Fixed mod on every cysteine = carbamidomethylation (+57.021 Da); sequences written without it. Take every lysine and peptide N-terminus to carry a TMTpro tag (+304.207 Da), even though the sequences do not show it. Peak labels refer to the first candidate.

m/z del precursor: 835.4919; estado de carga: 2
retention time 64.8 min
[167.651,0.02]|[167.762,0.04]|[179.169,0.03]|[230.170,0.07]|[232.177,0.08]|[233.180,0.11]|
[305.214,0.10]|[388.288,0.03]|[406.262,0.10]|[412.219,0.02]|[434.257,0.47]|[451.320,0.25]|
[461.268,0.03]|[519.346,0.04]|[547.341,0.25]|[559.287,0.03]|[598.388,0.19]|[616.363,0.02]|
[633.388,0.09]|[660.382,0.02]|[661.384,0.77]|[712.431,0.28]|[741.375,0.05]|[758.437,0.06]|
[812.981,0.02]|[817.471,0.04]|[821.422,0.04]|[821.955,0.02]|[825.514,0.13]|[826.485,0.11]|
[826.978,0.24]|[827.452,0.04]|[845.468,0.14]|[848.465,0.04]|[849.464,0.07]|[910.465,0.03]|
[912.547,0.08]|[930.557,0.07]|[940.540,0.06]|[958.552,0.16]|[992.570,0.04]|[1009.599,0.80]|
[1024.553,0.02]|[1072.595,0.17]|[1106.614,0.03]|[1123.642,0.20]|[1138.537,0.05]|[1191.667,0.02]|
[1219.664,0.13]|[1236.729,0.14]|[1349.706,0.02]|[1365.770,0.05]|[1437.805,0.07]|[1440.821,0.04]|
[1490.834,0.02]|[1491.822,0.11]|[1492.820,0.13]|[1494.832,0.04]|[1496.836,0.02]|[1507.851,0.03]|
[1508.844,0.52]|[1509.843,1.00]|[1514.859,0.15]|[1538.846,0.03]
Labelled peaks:
ion	m/z
y1+ +K	451.320
y2+ +F	598.388
y3+ +N	712.431
y4+ +L	825.514
y5+ +S	912.547
y6+ +P	1009.599
y7+ +N	1123.642
y8+ +L	1236.729
b1+ +E	434.257
b2+ +L	547.341
b3+ +N	661.384
b4+ +P	758.437
b5+ +S	845.468
b6+ +L	958.552
b7+ +N	1072.595
b8+ +F	1219.664
y6-NH3+	992.570
y7-NH3+	1106.614
b5-H2O+	827.452
b6-H2O+	940.540
a1+	406.262
a2+	519.346
a3+	633.388
a5+	817.471
a6+	930.557
a8+	1191.667
precursor-H2O++	826.485
precursor-NH3++	826.978
int(LNPS)	412.219
int(PSLNF)	559.287
cleaved tag	305.214
Best candidate: ELNPSLNFK
Reliability: very high, 99%
Mods: only the fixed ones; Calculated mass: 1668.9696 Da; Precursor error: -0.2 ppm; Explained intensity: 63%; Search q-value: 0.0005; Precursor neutral mass: 1668.969 Da; Residues whose order the peaks leave open: none

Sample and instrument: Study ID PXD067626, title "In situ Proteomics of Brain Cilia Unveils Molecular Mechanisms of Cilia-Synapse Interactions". Taxon: Mus musculus. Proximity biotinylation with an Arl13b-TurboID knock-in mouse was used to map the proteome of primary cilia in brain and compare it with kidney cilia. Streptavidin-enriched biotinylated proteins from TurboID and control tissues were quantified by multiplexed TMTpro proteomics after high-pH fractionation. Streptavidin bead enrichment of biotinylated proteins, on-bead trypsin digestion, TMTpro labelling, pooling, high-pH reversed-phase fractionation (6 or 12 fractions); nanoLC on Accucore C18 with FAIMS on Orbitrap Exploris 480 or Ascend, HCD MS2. Sample details: extract: streptavidin-enriched biotinylated proteins; fraction: fraction 8. The protein sample was treated with trypsin for digestion. Dissociation method: HCD.